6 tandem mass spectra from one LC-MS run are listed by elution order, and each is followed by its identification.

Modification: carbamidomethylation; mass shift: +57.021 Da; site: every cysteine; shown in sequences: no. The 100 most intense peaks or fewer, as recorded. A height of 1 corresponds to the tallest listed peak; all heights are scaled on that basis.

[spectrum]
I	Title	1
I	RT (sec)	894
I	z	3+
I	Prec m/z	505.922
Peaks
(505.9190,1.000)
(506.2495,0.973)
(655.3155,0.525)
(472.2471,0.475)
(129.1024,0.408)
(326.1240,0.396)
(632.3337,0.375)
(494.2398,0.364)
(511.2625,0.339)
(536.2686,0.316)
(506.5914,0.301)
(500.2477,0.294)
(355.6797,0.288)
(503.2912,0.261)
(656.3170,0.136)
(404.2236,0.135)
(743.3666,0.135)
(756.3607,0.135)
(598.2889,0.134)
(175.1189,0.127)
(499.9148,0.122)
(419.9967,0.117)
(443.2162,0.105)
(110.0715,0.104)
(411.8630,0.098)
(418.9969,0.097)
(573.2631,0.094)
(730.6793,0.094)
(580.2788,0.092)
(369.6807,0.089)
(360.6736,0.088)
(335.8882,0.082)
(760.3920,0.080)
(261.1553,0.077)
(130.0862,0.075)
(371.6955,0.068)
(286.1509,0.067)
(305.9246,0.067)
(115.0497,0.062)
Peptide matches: {"ERAPGSGTQEK[GG]NK": "99%"}
Identified fragments: 129.1024 y1-H2O, 130.0862 y1-NH3, 261.1553 y2, 286.1509 b2, 369.6807 b8-H2O++, 371.6955 y5-H2O++, 494.2398 b5-NH3, 499.9148 precursor-H2O+++, 500.2477 precursor-NH3+++, 503.2912 y3, 505.9190 precursor+++, 506.2495 precursor+++ isotope, 511.2625 b5, 580.2788 y10++, 598.2889 b6, 632.3337 y4, 655.3155 b7, 656.3170 b7 isotope, 743.3666 y5-NH3, 756.3607 b8, 760.3920 y5

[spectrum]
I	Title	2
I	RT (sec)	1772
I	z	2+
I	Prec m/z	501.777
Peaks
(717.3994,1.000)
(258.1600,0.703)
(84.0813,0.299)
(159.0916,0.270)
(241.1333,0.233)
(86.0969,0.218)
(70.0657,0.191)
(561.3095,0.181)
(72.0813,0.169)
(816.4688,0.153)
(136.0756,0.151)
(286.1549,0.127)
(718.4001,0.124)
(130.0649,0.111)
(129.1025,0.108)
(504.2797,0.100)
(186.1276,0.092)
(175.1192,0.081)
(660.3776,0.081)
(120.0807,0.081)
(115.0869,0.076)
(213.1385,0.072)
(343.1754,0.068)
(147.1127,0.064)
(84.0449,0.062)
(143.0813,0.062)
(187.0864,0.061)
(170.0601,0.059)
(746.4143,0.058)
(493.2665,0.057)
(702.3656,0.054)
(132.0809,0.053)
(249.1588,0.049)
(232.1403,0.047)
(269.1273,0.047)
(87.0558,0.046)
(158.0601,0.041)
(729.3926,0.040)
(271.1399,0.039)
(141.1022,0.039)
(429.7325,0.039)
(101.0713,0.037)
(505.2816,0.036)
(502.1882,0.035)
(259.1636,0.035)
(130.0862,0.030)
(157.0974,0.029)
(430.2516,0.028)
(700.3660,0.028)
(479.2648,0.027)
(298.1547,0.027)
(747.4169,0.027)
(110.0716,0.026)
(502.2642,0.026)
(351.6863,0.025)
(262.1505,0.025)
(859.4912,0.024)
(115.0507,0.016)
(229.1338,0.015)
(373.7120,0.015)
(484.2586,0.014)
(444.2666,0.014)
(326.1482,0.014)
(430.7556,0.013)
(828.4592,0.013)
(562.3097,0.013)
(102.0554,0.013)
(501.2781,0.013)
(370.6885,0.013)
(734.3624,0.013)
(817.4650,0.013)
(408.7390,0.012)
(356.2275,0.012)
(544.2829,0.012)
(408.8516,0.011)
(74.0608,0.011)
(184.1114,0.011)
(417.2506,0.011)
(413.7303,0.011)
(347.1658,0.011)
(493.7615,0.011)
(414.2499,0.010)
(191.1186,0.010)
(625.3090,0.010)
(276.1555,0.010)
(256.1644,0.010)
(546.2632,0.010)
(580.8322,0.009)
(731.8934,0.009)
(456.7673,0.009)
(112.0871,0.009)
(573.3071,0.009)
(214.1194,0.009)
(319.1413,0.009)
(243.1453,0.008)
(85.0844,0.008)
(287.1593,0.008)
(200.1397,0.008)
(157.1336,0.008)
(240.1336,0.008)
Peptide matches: {"WVGVGK[GG]SR": "99%"}
Identified fragments: 72.0813 imm(V), 112.0871 imm(R-NH3), 129.1025 int. VG-CO, 157.0974 int. VG, 159.0916 imm(W), 175.1192 y1, 214.1194 int. GVG, 256.1644 int. VGV, 258.1600 a2, 259.1636 a2 isotope, 262.1505 y2, 286.1549 b2, 287.1593 b2 isotope, 343.1754 b3, 408.7390 y7++, 493.2665 precursor-NH3++, 544.2829 y4-NH3, 561.3095 y4, 562.3097 y4 isotope, 660.3776 y5, 700.3660 y6-NH3, 717.3994 y6, 718.4001 y6 isotope, 816.4688 y7, 817.4650 y7 isotope

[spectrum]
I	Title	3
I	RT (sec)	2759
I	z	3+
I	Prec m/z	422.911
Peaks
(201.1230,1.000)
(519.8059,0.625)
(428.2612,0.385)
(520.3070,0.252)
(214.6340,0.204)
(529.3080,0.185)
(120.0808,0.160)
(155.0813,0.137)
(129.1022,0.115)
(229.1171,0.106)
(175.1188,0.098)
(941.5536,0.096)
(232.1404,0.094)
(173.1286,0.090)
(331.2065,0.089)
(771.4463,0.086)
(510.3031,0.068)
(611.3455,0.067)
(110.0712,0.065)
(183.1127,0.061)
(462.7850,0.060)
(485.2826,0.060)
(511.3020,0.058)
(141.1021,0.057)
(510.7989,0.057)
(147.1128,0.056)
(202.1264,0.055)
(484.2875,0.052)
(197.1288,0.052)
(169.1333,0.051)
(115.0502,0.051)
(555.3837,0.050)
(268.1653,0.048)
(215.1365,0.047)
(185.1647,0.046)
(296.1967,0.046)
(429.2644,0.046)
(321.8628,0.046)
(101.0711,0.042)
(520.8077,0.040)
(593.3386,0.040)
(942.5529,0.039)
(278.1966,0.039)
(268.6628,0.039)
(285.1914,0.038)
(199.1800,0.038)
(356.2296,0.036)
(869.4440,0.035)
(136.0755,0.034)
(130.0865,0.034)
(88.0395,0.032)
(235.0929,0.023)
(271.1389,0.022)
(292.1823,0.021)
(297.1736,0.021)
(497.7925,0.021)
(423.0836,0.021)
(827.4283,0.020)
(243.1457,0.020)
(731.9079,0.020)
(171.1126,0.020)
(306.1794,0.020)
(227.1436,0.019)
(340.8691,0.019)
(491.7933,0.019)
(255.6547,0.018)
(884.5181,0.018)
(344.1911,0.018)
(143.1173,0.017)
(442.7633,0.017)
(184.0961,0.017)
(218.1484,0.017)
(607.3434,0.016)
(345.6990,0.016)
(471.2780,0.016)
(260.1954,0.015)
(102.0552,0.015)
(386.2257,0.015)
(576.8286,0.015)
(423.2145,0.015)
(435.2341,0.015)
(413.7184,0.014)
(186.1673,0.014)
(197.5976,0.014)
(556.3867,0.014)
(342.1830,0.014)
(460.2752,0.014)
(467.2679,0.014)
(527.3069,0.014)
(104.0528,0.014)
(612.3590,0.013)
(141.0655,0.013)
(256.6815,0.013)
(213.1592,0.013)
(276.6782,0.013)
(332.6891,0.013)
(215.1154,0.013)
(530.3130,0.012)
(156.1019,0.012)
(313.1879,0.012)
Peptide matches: {"DLPGLK[GG]TPVGR": "99%"}
Identified fragments: 88.0395 a1, 143.1173 int. GL-CO, 155.0813 int. PG, 169.1333 int. PV-CO, 171.1126 int. GL, 175.1188 y1, 197.1288 int. PV, 201.1230 a2, 202.1264 a2 isotope, 214.6340 y4++, 215.1154 y2-NH3, 215.1365 y4++ isotope, 229.1171 b2, 232.1404 y2, 268.1653 int. LPG, 331.2065 y3, 344.1911 int. K[GG]T, 356.2296 int. LK[GG], 386.2257 y6++, 428.2612 y4, 429.2644 y4 isotope, 442.7633 y7++, 471.2780 y8++, 510.3031 int. PGLK[GG], 519.8059 y9++, 520.3070 y9++ isotope, 520.8077 y9++ 2nd isotope, 529.3080 y5, 530.3130 y5 isotope, 611.3455 int. PGLK[GG]T, 771.4463 y6, 884.5181 y7, 941.5536 y8, 942.5529 y8 isotope

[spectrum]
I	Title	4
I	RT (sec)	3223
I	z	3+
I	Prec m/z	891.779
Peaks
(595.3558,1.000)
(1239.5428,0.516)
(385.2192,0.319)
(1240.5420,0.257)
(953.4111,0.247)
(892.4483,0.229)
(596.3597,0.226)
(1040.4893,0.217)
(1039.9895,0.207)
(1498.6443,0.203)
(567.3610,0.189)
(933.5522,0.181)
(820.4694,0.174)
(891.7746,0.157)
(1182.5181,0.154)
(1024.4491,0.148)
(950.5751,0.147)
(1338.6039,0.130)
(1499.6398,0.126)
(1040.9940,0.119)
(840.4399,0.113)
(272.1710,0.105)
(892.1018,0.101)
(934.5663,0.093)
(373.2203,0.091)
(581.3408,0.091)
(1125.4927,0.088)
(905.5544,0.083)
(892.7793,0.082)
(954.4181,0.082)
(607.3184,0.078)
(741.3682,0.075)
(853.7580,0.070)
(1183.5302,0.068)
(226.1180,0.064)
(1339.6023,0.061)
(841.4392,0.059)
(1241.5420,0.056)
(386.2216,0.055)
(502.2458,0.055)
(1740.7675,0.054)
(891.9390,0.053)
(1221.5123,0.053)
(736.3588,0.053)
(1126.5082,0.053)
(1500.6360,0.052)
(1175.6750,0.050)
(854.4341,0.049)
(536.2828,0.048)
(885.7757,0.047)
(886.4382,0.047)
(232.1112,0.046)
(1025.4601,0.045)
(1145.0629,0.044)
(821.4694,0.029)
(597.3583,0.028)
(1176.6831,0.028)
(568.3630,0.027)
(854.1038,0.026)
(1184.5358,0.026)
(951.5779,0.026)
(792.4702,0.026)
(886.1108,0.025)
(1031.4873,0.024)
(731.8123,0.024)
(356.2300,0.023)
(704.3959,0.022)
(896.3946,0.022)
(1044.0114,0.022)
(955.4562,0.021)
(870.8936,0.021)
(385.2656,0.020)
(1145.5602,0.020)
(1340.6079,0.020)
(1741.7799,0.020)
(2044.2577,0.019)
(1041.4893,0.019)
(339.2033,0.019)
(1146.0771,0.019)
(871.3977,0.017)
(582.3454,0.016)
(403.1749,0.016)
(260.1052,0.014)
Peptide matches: {"RLDPIPQLK[GG]CVGGTAGCEAYTPR": "99%"}
Identified fragments: 226.1180 int. PQ, 232.1112 int. CV-CO, 260.1052 int. CV, 272.1710 y2, 339.2033 int. IPQ, 356.2300 int. LK[GG], 373.2203 y3, 385.2192 b3, 386.2216 b3 isotope, 403.1749 int. K[GG]C, 502.2458 int. K[GG]CV, 536.2828 y4, 567.3610 a5, 568.3630 a5 isotope, 581.3408 int. PQLK[GG], 582.3454 int. PQLK[GG] isotope, 595.3558 b5, 596.3597 b5 isotope, 597.3583 b5 2nd isotope, 607.3184 y5, 736.3588 y6, 741.3682 int. PQLK[GG]C, 792.4702 a7, 820.4694 b7, 821.4694 b7 isotope, 840.4399 int. PQLK[GG]CV, 841.4392 int. PQLK[GG]CV isotope, 870.8936 y15++, 871.3977 y15++ isotope, 885.7757 precursor-H2O+++, 886.1108 precursor-H2O+++ isotope, 886.4382 precursor-H2O+++ 2nd isotope, 891.7746 precursor+++, 892.1018 precursor+++ isotope, 896.3946 y7, 905.5544 a8, 933.5522 b8, 953.4111 y8, 954.4181 y8 isotope, 1024.4491 y9, 1025.4601 y9 isotope, 1031.4873 y18-NH3++, 1039.9895 y18++, 1040.4893 y18++ isotope, 1040.9940 y18++ 2nd isotope, 1041.4893 y18++ 3rd isotope, 1125.4927 y10, 1145.0629 y20++, 1145.5602 y20++ isotope, 1175.6750 b9, 1176.6831 b9 isotope, 1182.5181 y11, 1183.5302 y11 isotope, 1184.5358 y11 2nd isotope, 1239.5428 y12, 1240.5420 y12 isotope, 1241.5420 y12 2nd isotope, 1338.6039 y13, 1339.6023 y13 isotope, 1340.6079 y13 2nd isotope, 1498.6443 y14, 1499.6398 y14 isotope, 1500.6360 y14 2nd isotope, 1740.7675 y15, 1741.7799 y15 isotope

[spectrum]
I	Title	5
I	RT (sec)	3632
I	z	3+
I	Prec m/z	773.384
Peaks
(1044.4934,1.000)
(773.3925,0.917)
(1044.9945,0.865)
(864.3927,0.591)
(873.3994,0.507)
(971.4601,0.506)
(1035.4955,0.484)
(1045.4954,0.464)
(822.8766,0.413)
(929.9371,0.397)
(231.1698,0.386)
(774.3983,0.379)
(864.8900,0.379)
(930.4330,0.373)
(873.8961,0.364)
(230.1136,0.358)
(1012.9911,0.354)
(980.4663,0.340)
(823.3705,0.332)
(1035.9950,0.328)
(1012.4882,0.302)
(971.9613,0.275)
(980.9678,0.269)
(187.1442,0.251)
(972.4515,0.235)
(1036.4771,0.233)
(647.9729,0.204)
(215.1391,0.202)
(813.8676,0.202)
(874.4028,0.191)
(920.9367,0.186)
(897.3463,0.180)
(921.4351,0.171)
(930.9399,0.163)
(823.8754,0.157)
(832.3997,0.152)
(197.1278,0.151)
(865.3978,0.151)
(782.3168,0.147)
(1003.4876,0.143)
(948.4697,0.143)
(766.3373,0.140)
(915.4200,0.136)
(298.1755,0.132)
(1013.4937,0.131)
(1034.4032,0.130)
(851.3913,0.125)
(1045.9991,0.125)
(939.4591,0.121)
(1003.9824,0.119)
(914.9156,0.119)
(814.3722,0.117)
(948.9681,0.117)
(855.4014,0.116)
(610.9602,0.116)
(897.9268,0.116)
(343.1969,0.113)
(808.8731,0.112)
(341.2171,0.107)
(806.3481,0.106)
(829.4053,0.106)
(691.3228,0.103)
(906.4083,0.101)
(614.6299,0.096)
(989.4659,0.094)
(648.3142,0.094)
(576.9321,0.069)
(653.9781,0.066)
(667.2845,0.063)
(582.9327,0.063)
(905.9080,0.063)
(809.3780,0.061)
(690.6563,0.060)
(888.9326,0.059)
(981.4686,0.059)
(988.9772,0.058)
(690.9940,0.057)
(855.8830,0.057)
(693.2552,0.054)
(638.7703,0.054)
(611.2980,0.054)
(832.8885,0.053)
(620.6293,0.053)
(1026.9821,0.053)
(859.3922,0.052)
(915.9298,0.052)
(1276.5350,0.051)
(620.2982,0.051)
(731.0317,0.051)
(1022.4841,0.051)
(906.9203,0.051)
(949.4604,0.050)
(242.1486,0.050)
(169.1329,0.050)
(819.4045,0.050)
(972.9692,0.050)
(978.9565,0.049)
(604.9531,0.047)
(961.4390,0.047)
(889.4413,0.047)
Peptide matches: {"TM[Oxidation]DRFDDHK[GG]GPTITLTQIV": "99%"}
Identified fragments: 187.1442 int. TI-CO, 197.1278 int. TI-H2O, 215.1391 int. TI, 230.1136 int. TQ, 231.1698 y2, 242.1486 int. QI, 341.2171 y3-H2O, 343.1969 int. LTQ, 638.7703 b9++, 667.2845 b5, 766.3373 b12++, 782.3168 b6, 813.8676 b13-H2O++, 814.3722 b13-H2O++ isotope, 822.8766 b13++, 864.3927 b14-H2O++, 864.8900 b14-H2O++ isotope, 865.3978 b14-H2O++ 2nd isotope, 873.3994 b14++, 873.8961 b14++ isotope, 874.4028 b14++ 2nd isotope, 897.3463 b7, 920.9367 b15-H2O++, 921.4351 b15-H2O++ isotope, 929.9371 b15++, 930.4330 b15++ isotope, 930.9399 b15++ 2nd isotope, 971.4601 b16-H2O++, 971.9613 b16-H2O++ isotope, 980.4663 b16++, 980.9678 b16++ isotope, 981.4686 b16++ 2nd isotope, 1034.4032 b8, 1035.4955 b17-H2O++, 1035.9950 b17-H2O++ isotope, 1044.4934 b17++, 1044.9945 b17++ isotope, 1045.4954 b17++ 2nd isotope, 1045.9991 b17++ 3rd isotope, 1276.5350 b9

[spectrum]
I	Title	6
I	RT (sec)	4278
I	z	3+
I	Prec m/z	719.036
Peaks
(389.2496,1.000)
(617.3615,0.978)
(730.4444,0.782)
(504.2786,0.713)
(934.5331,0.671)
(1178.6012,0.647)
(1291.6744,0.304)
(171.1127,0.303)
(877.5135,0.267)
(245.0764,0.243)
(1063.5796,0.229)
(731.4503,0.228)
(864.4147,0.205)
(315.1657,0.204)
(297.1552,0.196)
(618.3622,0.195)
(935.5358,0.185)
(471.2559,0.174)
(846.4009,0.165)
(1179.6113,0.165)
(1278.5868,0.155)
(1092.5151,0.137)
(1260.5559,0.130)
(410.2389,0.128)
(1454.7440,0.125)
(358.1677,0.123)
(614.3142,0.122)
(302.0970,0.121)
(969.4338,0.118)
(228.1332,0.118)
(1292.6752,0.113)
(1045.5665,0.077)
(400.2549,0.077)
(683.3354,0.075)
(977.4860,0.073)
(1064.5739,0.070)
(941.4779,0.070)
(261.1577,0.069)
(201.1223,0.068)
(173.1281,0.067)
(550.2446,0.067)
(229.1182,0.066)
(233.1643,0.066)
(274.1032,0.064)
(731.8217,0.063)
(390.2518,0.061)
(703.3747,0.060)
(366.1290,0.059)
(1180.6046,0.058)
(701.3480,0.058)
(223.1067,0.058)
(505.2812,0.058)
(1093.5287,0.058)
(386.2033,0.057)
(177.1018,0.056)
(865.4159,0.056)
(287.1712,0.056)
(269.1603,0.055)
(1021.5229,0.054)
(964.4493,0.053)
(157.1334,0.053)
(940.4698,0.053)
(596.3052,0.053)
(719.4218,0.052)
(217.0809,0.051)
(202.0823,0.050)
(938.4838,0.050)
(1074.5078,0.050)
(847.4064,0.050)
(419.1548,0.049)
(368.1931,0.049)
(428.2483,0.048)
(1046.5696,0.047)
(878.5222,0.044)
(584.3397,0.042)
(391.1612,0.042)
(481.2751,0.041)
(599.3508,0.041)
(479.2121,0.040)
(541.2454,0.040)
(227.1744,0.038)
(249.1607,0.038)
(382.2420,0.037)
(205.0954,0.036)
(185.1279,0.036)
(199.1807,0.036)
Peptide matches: {"LGGSLADSYLDEGFLLDK[GG]K": "99%"}
Identified fragments: 157.1334 int. LA-CO, 171.1127 b2, 173.1281 int. SL-CO, 177.1018 int. GF-CO, 185.1279 int. LA, 199.1807 int. LL-CO, 201.1223 int. SL, 202.0823 int. GGS, 205.0954 int. GF, 217.0809 int. DE-CO, 227.1744 int. LL, 228.1332 b3, 229.1182 int. LD, 233.1643 int. FL-CO, 245.0764 int. DE, 261.1577 int. FL, 274.1032 int. ADS, 287.1712 a4, 297.1552 b4-H2O, 302.0970 int. DEG, 315.1657 b4, 366.1290 int. DSY, 389.2496 y2, 390.2518 y2 isotope, 400.2549 a5, 410.2389 b5-H2O, 428.2483 b5, 471.2559 int. LDK[GG], 479.2121 int. DSYL, 481.2751 b6-H2O, 504.2786 y3, 505.2812 y3 isotope, 584.3397 int. LLDK[GG], 596.3052 b7-H2O, 599.3508 y4-H2O, 614.3142 b7, 617.3615 y4, 618.3622 y4 isotope, 683.3354 b8-H2O, 701.3480 b8, 730.4444 y5, 731.4503 y5 isotope, 846.4009 b9-H2O, 847.4064 b9-H2O isotope, 864.4147 b9, 865.4159 b9 isotope, 877.5135 y6, 878.5222 y6 isotope, 934.5331 y7, 935.5358 y7 isotope, 977.4860 b10, 1021.5229 y18++, 1045.5665 y8-H2O, 1046.5696 y8-H2O isotope, 1063.5796 y8, 1064.5739 y8 isotope, 1074.5078 b11-H2O, 1092.5151 b11, 1178.6012 y9, 1179.6113 y9 isotope, 1180.6046 y9 2nd isotope, 1260.5559 b13-H2O, 1278.5868 b13, 1291.6744 y10, 1292.6752 y10 isotope, 1454.7440 y11

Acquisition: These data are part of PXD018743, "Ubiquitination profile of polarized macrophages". Species sampled: Mus musculus. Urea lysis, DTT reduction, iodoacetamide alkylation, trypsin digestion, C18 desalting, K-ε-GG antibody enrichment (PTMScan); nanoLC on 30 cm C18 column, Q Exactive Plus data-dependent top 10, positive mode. Conditions of this sample: material: macrophages; treatment: vehicle (PBS); extract: K-ε-GG ubiquitin remnant peptide enrichment. For digestion, trypsin was used. Ions fragmented via HCD.